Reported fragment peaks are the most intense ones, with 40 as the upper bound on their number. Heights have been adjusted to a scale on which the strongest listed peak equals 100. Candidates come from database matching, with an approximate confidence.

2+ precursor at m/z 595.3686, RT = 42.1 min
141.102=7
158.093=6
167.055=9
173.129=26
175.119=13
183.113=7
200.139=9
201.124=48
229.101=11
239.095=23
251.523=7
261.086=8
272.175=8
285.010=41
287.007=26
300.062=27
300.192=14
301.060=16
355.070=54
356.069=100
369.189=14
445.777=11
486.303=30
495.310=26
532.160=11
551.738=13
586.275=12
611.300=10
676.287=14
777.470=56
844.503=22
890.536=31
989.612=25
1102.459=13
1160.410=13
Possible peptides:
  TVVLYKPLTR: 99%
Modifications: none; Calculated mass: 1188.7230 Da; Matched intensity: 38%; Backbone bonds with an ion: 5 of 9; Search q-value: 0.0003; Observed mass: 1188.723 Da; Cleavage: one end was not made by the enzyme; Order not shown by the fragments: T1-V2, Y5-K6, P7-T9
Marked peaks: y1-NH3 (158.093), a2 (173.129), y1 (175.119), b2-H2O (183.113), b2 (201.124), b3 (300.192), y7^2+ (445.777), y4 (486.303), y8^2+ (495.310), y6 (777.470), y7 (890.536), y8 (989.612)

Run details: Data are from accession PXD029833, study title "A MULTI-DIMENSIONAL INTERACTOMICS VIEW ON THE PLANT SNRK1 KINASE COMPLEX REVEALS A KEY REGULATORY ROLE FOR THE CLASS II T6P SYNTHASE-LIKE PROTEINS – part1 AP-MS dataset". The specimen is from Arabidopsis thaliana. For digestion, trypsin was used.